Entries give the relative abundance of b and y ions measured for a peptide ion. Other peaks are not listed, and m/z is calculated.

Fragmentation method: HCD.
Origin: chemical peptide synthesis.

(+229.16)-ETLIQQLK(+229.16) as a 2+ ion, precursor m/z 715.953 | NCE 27
(359.213,71%) b1
(376.276,100%) y1
(460.260,33%) b2
(489.360,50%) y2
(573.345,69%) b3
(617.418,47%) y3
(686.429,94%) b4
(745.477,93%) y4
(814.487,37%) b5
(858.561,36%) y5
(942.546,33%) b6
(971.645,20%) y6
(1055.630,31%) b7
(1072.693,33%) y7

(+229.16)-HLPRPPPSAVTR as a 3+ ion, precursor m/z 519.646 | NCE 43
(175.119,53%) y1
(184.118,2%) b1(2+)
(240.660,2%) b2(2+)
(276.167,6%) y2
(315.682,10%) y6(2+)
(364.208,30%) y7(2+)
(367.229,100%) b1
(375.235,2%) y3
(412.735,10%) y8(2+)
(446.272,5%) y4
(480.313,62%) b2
(533.304,9%) y5
(539.312,14%) y10(2+)
(556.332,15%) b8(2+)
(577.366,5%) b3
(591.851,20%) b9(2+)
(595.854,7%) y11(2+)
(630.357,40%) y6
(641.385,6%) b10(2+)
(691.909,6%) b11(2+)
(727.410,31%) y7
(733.467,3%) b4
(824.462,57%) y8
(1182.694,2%) b9

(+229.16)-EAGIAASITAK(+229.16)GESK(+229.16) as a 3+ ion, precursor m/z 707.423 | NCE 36
(325.190,3%) y4(2+)
(359.213,100%) b1
(376.276,32%) y1
(430.250,43%) b2
(463.308,51%) y2
(487.271,56%) b3
(503.818,26%) y5(2+)
(539.337,30%) y6(2+)
(589.861,44%) y7(2+)
(592.350,11%) y3
(600.355,58%) b4
(646.403,15%) y8(2+)
(649.372,73%) y4
(671.393,46%) b5
(689.919,24%) y9(2+)
(725.438,24%) y10(2+)
(736.448,31%) b11(2+)
(742.430,31%) b6
(760.956,41%) y11(2+)
(764.959,8%) b12(2+)
(817.498,9%) y12(2+)
(829.462,43%) b7
(846.009,21%) y13(2+)
(872.996,8%) b14(2+)
(881.527,31%) y14(2+)
(942.546,7%) b8
(1006.630,9%) y5
(1043.593,7%) b9
(1077.667,9%) y6
(1114.631,2%) b10
(1178.714,10%) y7
(1378.831,2%) y9

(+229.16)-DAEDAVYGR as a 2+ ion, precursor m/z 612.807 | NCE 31
(175.119,22%) y1
(232.140,5%) y2
(345.197,20%) b1
(395.204,6%) y3
(416.234,5%) b2
(494.272,3%) y4
(545.277,13%) b3
(565.309,100%) y5
(660.304,100%) b4
(680.336,15%) y6
(731.341,37%) b5
(809.379,6%) y7
(830.409,56%) b6
(880.416,28%) y8
(993.473,17%) b7
(1050.494,12%) b8

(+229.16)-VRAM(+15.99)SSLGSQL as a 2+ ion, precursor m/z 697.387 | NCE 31
(132.102,7%) y1
(260.160,24%) y2
(329.239,3%) b1
(347.193,14%) y3
(404.214,10%) y4
(439.242,7%) b6(2+)
(485.340,7%) b2
(495.784,14%) b7(2+)
(517.298,7%) y5
(524.295,10%) b8(2+)
(567.811,34%) b9(2+)
(631.840,100%) b10(2+)
(703.412,7%) b4
(990.560,14%) b7
(1047.582,10%) b8
(1065.536,7%) y10
(1134.614,21%) b9
(1262.672,7%) b10

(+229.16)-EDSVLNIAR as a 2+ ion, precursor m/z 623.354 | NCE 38
(175.119,100%) y1
(246.156,10%) y2
(343.221,1%) y6(2+)
(359.213,17%) b1
(473.283,5%) y4
(474.240,51%) b2
(561.272,26%) b3
(586.367,9%) y5
(660.340,70%) b4
(685.436,6%) y6
(772.468,51%) y7
(773.424,45%) b5
(887.467,79%) b6
(1000.551,12%) b7
(1071.588,11%) b8

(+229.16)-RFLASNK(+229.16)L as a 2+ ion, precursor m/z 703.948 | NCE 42
(386.271,100%) b1
(489.360,27%) y2
(533.340,15%) b2
(603.403,24%) y3
(638.401,33%) b7(2+)
(646.424,9%) b3
(690.435,46%) y4
(717.461,10%) b4
(761.472,50%) y5
(804.493,12%) b5
(874.556,35%) y6
(918.536,36%) b6
(1021.624,53%) y7

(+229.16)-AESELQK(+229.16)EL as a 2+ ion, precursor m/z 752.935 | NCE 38
(301.207,53%) b1
(430.250,73%) b2
(517.282,23%) b3
(622.866,70%) b7(2+)
(646.325,82%) b4
(687.387,100%) b8(2+)
(746.461,41%) y4
(759.409,55%) b5
(859.545,30%) y5
(887.467,47%) b6
(988.588,13%) y6
(1075.620,35%) y7
(1204.662,26%) y8

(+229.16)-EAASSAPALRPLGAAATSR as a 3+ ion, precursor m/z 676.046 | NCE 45
(175.119,68%) y1
(253.140,1%) y5(2+)
(262.151,12%) y2
(359.213,53%) b1
(363.199,6%) y3
(430.250,39%) b2
(434.236,7%) y4
(500.288,4%) y10(2+)
(501.287,37%) b3
(505.273,9%) y5
(556.830,2%) y11(2+)
(576.310,5%) y6
(588.319,38%) b4
(592.349,11%) y12(2+)
(633.331,31%) y7
(640.875,9%) y13(2+)
(675.351,66%) b5
(697.404,1%) b12(2+)
(719.910,4%) y15(2+)
(725.914,7%) b13(2+)
(746.388,82%) b6
(761.433,14%) b14(2+)
(763.426,5%) y16(2+)
(796.952,12%) b15(2+)
(798.944,4%) y17(2+)
(832.470,4%) b16(2+)
(834.463,11%) y18(2+)
(843.468,100%) y9
(914.478,20%) b8
(926.510,5%) b18(2+)
(999.569,2%) y10
(1027.562,5%) b9
(1280.716,1%) b11
(1667.919,1%) y18

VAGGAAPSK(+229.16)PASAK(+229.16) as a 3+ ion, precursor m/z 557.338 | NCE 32
(171.113,7%) b2
(228.134,2%) b3
(285.156,2%) b4
(351.721,4%) y5(2+)
(356.193,5%) b5
(376.276,4%) y1
(427.230,5%) b6
(447.313,2%) y2
(530.350,4%) y6(2+)
(534.345,4%) y3
(573.866,3%) y7(2+)
(605.382,1%) y4
(622.392,100%) y8(2+)
(657.911,28%) y9(2+)
(693.429,7%) y10(2+)
(702.435,28%) y5
(721.940,5%) y11(2+)
(750.451,29%) y12(2+)
(785.969,9%) y13(2+)

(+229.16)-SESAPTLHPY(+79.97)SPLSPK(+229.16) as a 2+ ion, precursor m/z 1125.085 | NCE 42
(317.202,19%) b1
(376.276,41%) y1
(446.245,26%) b2
(473.328,100%) y2
(533.277,48%) b3
(560.361,33%) y3
(604.314,58%) b4
(701.367,8%) b5
(770.497,19%) y5
(802.414,36%) b6
(857.529,9%) y6
(915.498,29%) b7
(1052.557,13%) b8
(1197.612,8%) y8